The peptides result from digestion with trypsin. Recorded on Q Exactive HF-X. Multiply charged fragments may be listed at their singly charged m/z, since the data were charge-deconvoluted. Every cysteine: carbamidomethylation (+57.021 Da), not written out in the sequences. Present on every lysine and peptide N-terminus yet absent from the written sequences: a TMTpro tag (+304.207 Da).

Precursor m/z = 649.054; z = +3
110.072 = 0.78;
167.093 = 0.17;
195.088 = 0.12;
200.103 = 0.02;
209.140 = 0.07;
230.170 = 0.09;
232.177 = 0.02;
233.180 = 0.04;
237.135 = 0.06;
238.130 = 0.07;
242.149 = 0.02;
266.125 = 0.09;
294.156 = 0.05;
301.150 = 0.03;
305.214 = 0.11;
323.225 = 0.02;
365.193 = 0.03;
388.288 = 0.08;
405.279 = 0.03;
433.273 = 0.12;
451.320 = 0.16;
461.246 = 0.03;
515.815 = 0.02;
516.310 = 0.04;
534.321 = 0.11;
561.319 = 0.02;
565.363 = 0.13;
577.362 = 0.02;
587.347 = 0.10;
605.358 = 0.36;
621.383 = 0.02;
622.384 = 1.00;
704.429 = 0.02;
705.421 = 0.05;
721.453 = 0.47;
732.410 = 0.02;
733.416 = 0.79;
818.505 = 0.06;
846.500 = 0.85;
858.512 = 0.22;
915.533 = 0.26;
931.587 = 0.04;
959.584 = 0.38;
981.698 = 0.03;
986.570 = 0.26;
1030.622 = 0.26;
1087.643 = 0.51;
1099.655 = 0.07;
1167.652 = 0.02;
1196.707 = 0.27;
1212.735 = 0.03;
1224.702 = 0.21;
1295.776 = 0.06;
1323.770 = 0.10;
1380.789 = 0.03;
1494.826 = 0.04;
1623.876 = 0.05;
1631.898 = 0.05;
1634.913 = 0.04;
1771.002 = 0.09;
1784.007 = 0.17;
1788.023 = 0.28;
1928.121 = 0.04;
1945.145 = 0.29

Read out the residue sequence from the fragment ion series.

With a charge of 3+, the precursor at m/z 649.054 amounts to 1944.140 Da as a neutral molecule.

y series | from C-terminus | start H2O + H+ (19.018):
y1 451.320: +432.302 = K(+304.21)
y2 565.363: +114.043 = N
y3 622.384: +57.021 = G
y4 721.453: +99.069 = V
y5 858.512: +137.059 = H
y6 915.533: +57.021 = G
y7 986.570: +71.037 = A
y8 1099.655: +113.085 = L/I
y9 1212.735: +113.080 = L/I
Between the last y ion and the whole peptide (MH+): 732.41 = unidentified residues

The b ions, taken from the N-terminus, build up from a proton (1.007):
b1 433.273: +432.266 = Q with the terminal +304.21
b2 534.321: +101.048 = T
b3 605.358: +71.037 = A
b4 733.416: +128.058 = Q
b5 846.500: +113.084 = L/I
b6 959.584: +113.084 = L/I
b7 1030.622: +71.038 = A
b8 1087.643: +57.021 = G
b9 1224.702: +137.059 = H
b10 1323.770: +99.068 = V
b11 1380.789: +57.019 = G
b12 1494.826: +114.037 = N
MH+ less water exceeds the last b ion by 432.31, corresponding to K(+304.21)

Matched peptide: QTAQLIAGHVGNK. Calculated mass: 1944.140 Da. The masses do not tell L from I, so that choice is not read from the ladders.

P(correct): 99%
Ions assigned:
ion	m/z
y1	451.32
y2	565.36
y3	622.38
y4	721.45
y5	858.51
y6	915.53
y7	986.57
y8	1099.66
y9	1212.74
b1	433.27
b2	534.32
b3	605.36
b4	733.42
b5	846.50
b6	959.58
b7	1030.62
b8	1087.64
b9	1224.70
b10	1323.77
b11	1380.79
b12	1494.83
y4-NH3	704.43
b2-H2O	516.31
b3-H2O	587.35
a1	405.28
a3	577.36
a4	705.42
a5	818.51
a6	931.59
a9	1196.71
a10	1295.78
prec	1945.15
internal GH-CO	167.09
internal GH	195.09
internal AQ	200.10
internal HV-CO	209.14
internal HV	237.14
internal QL	242.15
internal AGH	266.13
internal GHV	294.16
internal TAQ	301.15
internal AGHV	365.19
imm(H)	110.07
whole tag	305.21